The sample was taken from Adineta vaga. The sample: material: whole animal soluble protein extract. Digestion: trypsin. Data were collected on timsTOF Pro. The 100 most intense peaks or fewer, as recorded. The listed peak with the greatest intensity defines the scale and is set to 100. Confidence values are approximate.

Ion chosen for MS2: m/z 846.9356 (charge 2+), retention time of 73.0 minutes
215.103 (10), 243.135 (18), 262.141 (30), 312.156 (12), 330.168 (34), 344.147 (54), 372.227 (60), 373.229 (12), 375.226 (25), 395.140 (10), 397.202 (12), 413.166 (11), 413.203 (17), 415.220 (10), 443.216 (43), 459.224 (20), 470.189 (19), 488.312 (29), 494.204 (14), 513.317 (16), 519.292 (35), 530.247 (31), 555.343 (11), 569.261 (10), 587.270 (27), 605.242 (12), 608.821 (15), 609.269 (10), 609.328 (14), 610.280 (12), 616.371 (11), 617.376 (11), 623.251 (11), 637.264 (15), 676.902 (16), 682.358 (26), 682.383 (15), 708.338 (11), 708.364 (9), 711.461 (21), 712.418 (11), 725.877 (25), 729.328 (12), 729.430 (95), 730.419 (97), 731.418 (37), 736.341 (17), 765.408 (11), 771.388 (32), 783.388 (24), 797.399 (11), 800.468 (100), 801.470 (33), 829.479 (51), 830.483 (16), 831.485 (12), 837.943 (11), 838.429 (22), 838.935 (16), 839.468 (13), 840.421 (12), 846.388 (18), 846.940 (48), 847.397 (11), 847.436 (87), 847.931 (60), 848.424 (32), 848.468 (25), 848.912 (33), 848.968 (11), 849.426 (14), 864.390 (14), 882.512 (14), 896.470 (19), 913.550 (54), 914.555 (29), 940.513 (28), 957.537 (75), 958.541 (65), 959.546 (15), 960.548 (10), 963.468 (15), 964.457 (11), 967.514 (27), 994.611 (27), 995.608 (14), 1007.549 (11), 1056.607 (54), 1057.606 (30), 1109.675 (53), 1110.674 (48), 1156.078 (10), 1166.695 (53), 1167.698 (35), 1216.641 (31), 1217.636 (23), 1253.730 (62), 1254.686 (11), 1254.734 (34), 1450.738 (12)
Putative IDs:
#1 IESFC(cam)VQVNQILDK, 0.99
Calculated monoisotopic mass: 1691.8553 Da
Intensity explained: 43%
Cleavages seen: 11 of 13
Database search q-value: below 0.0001
Protein: 26S proteasome non-ATPase regulatory subunit 5 (XAT740_LOCUS42778, A0A815WW49)
Precursor neutral mass: 1691.857 Da
Residues whose order the peaks leave open: I1-E2, D13-K14
Matched peaks: 262.141 y2; 375.226 y3; 488.312 y4; 616.371 y5; 730.419 y6; 829.479 y7; 957.537 y8; 1056.607 y9; 1216.641 y10; 608.821 y10(2+); 682.358 y11(2+); 1450.738 y12; 725.877 y12(2+); 243.135 b2; 330.168 b3; 637.264 b5; 736.341 b6; 864.390 b7; 963.468 b8; 940.513 y8-NH3; 312.156 b3-H2O; 459.224 b4-H2O; 609.269 a5; 708.338 a6; 837.943 prec-H2O(2+); 838.429 prec-NH3(2+); 846.940 prec(2+); 395.140 int. SFC(cam); 609.328 y10(2+) 13C; 731.418 y6 13C; 830.483 y7 13C; 831.485 y7 13C2; 838.935 prec-NH3(2+) 13C; 847.436 prec(2+) 13C; 847.931 prec(2+) 13C2; 958.541 y8 13C; 959.546 y8 13C2; 960.548 y8 13C3; 1057.606 y9 13C; 1217.636 y10 13C